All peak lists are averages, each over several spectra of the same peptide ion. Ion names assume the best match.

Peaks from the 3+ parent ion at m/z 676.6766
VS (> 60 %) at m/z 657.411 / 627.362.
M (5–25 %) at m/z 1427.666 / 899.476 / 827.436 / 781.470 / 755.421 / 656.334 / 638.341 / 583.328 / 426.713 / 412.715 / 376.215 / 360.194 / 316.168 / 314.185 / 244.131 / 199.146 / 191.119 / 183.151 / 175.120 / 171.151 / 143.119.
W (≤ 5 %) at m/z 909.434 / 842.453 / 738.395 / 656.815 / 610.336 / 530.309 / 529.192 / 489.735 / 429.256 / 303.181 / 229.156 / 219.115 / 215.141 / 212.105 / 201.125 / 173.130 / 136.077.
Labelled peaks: 175.120 y1+, 303.181 y2+, 530.309 y4+, 627.362 y5+, 314.185 y5++, 755.421 y6+, 842.453 y7+, 899.476 y8+, 219.115 b2+, 316.168 b3+, 429.256 b4+, 610.336 y5-NH3+, 738.395 y6-NH3+, 191.119 a2+
Candidate: AFPIIPC[+57.0215]NLCGSQPNLQR (prob. 99%)
Formula: C88H142N26O25S2; Monoisotopic mass: 2027.0081 Da; Intensity explained: 35%; Bonds covered: 10 of 17; Source protein: tRNA-cytidine(32) 2-sulfurtransferase (ttcA, P76055); Taxon: Escherichia coli; Stretches of unproven order: A1-F2, I5-C10, N15-L16

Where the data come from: Sample species: Escherichia coli. Fragmentation was done with HCD.